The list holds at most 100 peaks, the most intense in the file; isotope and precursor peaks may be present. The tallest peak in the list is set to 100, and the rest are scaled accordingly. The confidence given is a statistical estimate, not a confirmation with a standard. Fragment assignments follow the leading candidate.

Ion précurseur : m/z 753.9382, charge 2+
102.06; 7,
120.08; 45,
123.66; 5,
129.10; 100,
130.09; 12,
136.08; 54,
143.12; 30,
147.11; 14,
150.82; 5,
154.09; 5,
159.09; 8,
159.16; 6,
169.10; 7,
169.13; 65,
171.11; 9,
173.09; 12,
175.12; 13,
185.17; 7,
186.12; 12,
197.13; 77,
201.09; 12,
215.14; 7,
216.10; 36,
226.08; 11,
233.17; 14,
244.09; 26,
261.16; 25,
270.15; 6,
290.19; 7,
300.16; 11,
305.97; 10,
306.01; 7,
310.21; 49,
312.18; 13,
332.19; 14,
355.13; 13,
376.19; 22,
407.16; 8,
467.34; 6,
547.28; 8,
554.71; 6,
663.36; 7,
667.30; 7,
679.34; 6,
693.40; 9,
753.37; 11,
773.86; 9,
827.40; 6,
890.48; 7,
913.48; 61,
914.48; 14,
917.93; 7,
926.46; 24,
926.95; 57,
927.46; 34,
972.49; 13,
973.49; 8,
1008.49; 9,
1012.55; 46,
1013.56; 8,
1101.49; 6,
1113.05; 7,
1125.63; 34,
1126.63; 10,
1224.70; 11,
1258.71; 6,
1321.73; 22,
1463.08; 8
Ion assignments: 147.11 -> y1 | 261.16 -> y2 | 332.19 -> y3 | 693.40 -> y6 | 913.48 -> y8 | 1012.55 -> y9 | 1125.63 -> y10 | 1224.70 -> y11 | 186.12 -> b2 | 129.10 -> y1-H2O | 130.09 -> y1-NH3 | 169.10 -> b2-NH3 | 310.21 -> int PVI | 120.08 -> imm. F | 136.08 -> imm. Y | 914.48 -> y8 iso1 | 1126.63 -> y10 iso1
Top candidate: GKPVIVGYFTLANK (99%)
Modified residues: none | Chemical formula: C72H115N17O18 | Precursor error: +0.8 ppm | Residues whose order the peaks leave open: G1-K2, G7-Y8, F9-L11

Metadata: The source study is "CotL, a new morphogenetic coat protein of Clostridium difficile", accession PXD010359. Species sampled: Clostridioides difficile 630. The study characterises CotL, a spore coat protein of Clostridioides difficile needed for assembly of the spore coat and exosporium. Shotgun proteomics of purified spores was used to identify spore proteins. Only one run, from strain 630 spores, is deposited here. Recorded for this sample: strain: 630; material: spores; extract: total spore proteins, urea 8 M. Cleaved with trypsin. Acquisition: HCD on Q Exactive HF.